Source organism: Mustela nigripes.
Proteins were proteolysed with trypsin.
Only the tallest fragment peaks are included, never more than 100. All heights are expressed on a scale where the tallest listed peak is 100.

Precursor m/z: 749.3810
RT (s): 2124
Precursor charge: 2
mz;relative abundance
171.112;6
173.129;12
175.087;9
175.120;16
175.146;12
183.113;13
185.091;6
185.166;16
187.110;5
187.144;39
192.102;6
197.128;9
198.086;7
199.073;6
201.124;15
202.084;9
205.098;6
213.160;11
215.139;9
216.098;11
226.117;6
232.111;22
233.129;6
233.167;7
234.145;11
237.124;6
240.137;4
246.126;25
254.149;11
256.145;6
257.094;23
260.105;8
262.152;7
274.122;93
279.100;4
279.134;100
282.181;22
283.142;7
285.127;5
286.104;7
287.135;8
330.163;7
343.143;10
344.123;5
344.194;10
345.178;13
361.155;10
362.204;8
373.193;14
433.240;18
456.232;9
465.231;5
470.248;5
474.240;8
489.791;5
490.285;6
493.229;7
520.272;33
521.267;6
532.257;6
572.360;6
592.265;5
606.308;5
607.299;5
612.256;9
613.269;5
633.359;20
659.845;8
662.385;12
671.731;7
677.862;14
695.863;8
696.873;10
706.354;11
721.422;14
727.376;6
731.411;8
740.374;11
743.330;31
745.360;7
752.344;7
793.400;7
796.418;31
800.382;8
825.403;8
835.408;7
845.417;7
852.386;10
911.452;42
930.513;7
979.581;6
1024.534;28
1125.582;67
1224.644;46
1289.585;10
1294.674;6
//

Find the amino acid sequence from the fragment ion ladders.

Precursor m/z = 749.3810, charge = 2+, neutral mass = 1496.747 Da.

The y-ion series, read from the C-terminus, with a start of 19.018 (water plus a proton):
y2 234.145: +215.127 = perhaps K + S (order unknown)
y3 362.204: +128.059 = Q
y4 433.240: +71.036 = A
y5 520.272: +87.032 = S
y6 633.359: +113.087 = L/I
y7 796.418: +163.059 = Y
y8 911.452: +115.034 = D
y9 1024.534: +113.082 = L/I
y10 1125.582: +101.048 = T
y11 1224.644: +99.062 = V
How far from the last y ion to MH+? 273.11 = perhaps C(+57.02) + L/I, or S + W (order unknown)

Starting from a proton (1.007), the b series reads from the N-terminus:
b2 274.122: +273.115 = perhaps C(+57.02) + L/I, or S + W (order unknown)
b3 373.193: +99.071 = V
b4 474.240: +101.047 = T

That gives [273.115 Da]VTLDYLSAQ[215.127 Da]; these steps do not settle the rest. Mass does not tell L from I, so L stands for either.

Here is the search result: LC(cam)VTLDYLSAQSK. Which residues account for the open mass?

LC(cam) weighs 273.115, for the gap of 273.115.
SK weighs 215.127, for the gap of 215.127.
Whole peptide: calculated 1496.754 Da, measured 1496.747.

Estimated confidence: confident
Assigned peaks: 234.145 y2, 246.126 a2, 274.122 b2, 287.135 int(SAQ), 343.143 int(C(cam)VT-H2O), 344.194 y3-H2O, 345.178 y3-NH3, 361.155 int(C(cam)VT), 362.204 y3, 373.193 b3, 433.240 y4, 456.232 y8++, 474.240 b4, 493.229 int(TLDY), 520.272 y5, 633.359 y6, 740.374 precursor-H2O++, 796.418 y7, 911.452 y8, 1024.534 y9, 1125.582 y10, 1224.644 y11